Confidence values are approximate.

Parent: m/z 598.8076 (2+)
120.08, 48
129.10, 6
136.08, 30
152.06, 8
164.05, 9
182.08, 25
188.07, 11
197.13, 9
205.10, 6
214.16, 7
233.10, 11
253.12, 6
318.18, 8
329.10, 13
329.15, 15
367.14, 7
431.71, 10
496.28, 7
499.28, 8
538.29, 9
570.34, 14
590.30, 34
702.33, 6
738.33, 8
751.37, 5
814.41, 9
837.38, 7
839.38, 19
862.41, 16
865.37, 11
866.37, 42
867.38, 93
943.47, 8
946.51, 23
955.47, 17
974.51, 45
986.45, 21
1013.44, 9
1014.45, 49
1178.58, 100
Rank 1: QLENKEHLW
Conf.: 90%
Calculated mass: 1195.5986 Da
Precursor mass error: +1.7 ppm
Backbone bonds with an ion: 3 of 8
Protein match: Telomere-associated protein RIF1 (RIF1, Q5UIP0)
Protein positions: 638-646
Taxon: Homo sapiens
Observed mass: 1195.601 Da
Residues whose order the peaks leave open: Q1-L2, E3-H7
Peak annotations: [(205.10, "y1"), (214.16, "a2"), (318.18, "y2"), (431.71, "b7-NH3 2+"), (590.30, "precursor-NH3 2+"), (862.41, "b7-NH3"), (955.47, "y7"), (974.51, "b8-H2O")]

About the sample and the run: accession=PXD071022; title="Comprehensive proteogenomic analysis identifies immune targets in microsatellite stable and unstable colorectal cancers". Derived from Homo sapiens. Digestion: none; peptides measured without protease treatment. Instrument for these spectra: Orbitrap Ascend.